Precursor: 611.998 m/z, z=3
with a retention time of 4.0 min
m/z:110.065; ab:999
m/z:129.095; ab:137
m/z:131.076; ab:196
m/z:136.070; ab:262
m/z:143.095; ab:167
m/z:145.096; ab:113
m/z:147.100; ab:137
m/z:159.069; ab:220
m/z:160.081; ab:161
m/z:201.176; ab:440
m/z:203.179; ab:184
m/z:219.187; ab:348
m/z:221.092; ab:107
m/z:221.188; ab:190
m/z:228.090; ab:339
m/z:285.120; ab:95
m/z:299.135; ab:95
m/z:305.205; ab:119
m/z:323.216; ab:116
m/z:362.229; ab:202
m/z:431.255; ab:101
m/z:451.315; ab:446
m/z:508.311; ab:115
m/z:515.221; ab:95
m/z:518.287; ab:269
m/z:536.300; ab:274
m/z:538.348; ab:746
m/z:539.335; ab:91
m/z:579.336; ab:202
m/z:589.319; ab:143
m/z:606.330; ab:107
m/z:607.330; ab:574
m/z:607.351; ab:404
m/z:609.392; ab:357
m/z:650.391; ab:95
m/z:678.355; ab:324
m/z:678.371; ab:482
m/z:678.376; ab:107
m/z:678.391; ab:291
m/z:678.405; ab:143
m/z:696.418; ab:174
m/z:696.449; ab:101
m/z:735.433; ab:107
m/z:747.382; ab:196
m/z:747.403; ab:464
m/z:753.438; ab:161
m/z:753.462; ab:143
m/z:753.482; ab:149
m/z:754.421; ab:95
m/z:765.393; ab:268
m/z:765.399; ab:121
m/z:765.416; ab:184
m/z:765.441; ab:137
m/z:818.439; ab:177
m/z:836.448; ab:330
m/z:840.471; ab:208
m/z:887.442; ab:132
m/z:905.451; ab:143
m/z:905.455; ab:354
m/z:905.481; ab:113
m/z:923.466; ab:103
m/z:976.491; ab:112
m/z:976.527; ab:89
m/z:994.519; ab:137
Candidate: [iTRAQ8plex]-GSSAASASASGSASK[iTRAQ8plex] (prob. 99%)
PTMs: an iTRAQ 8-plex tag on the N-terminus and an iTRAQ 8-plex tag on K15 | Chemical formula: C60[13C]14H128N22[15N]2O29 | Backbone bonds with an ion: 13 of 14 | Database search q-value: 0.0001 | Source protein: Protein argonaute (Ahy_A03g016983, A0A445E4X2) | Residues: 197-211
Fragment matches:
| m/z | ion |
|---|---|
| 538.348 | y2 |
| 607.330 | b4 |
| 678.371 | b5 |
| 747.403 | b6-18 |
| 451.315 | y1 |
| 609.392 | y3 |
| 905.455 | b8-18 |
| 836.448 | b7 |
| 536.300 | b3 |
| 518.287 | b3-18 |
| 840.471 | y6 |
| 362.229 | b1 |
| 579.336 | a4 |
| 818.439 | b7-18 |
| 696.418 | y4 |
| 753.438 | y5 |
| 589.319 | b4-18 |
| 678.405 | y4-18 |
| 994.519 | b9 |
| 765.399 | b6 |
| 508.311 | a3 |
| 976.491 | b9-18 |
| 735.433 | y5-18 |
| 606.330 | precursor-17^3+ |
| 923.466 | b8 |
| 431.255 | b2-18 |

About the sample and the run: The sample originates from Arachis hypogaea. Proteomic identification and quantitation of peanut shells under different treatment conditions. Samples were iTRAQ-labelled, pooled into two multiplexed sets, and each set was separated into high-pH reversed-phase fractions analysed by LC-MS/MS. Sample conditions: run type: fraction series; material: shell; extract: high-pH reversed-phase peptide fraction; itraq channels: mixed treatment conditions. Digested with trypsin. Mass spectrometer used: TripleTOF 5600.